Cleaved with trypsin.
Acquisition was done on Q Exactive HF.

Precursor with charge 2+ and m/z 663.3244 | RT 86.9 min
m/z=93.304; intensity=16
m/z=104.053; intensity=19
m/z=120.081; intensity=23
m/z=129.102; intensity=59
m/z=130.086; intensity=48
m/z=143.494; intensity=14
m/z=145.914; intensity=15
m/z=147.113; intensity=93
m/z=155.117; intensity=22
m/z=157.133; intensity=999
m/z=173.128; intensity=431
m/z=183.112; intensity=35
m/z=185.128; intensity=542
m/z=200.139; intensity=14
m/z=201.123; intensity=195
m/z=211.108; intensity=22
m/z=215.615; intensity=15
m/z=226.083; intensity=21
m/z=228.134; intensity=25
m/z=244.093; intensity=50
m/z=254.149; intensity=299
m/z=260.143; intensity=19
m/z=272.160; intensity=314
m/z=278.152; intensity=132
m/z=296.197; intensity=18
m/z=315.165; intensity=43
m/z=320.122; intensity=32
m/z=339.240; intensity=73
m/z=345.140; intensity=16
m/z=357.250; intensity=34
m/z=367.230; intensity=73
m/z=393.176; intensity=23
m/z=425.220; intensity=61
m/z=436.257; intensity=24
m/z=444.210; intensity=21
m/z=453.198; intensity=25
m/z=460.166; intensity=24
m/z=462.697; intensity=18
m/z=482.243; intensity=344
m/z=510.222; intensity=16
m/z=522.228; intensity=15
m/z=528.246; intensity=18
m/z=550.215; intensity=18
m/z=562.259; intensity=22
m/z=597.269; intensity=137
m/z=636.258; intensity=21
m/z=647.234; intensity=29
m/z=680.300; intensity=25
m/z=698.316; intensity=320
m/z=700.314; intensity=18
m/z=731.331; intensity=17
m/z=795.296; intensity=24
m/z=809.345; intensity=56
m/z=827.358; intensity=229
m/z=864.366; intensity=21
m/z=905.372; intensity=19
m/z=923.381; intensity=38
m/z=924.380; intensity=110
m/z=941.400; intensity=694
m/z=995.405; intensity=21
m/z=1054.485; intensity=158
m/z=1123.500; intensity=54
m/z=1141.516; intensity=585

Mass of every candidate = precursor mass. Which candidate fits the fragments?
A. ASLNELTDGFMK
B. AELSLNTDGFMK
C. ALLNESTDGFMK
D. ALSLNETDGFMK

It's D: ALSLNETDGFMK. Counting the matched b and y ions gives 8 for A, 6 for B, 9 for C and 12 for D.

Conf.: 99%
Matched peaks:
- 157.133: a2
- 941.400: y8
- 1141.516: y10
- 185.128: b2
- 173.128: int LS-CO
- 482.243: y4
- 698.316: y6
- 272.160: b3
- 254.149: b3-H2O
- 827.358: y7
- 201.123: int LS
- 1054.485: y9
- 597.269: y5
- 278.152: y2
- 924.380: y8-NH3
- 147.113: y1
- 367.230: b4-H2O
- 425.220: y3
- 129.102: y1-H2O
- 809.345: y7-H2O
- 1123.500: y10-H2O
- 244.093: int NE
- 130.086: y1-NH3
- 315.165: int SLN
- 183.112: int LS-H2O
- 320.122: int DGF
- 680.300: y6-H2O
- 228.134: int LN
- 460.166: int NETD
- 120.081: imm F
- 562.259: y10-H2O++
- 226.083: int NE-H2O
- 444.210: int SLNE
- 104.053: imm M
- 260.143: y2-H2O
- 345.140: int NET
- 200.139: int LN-CO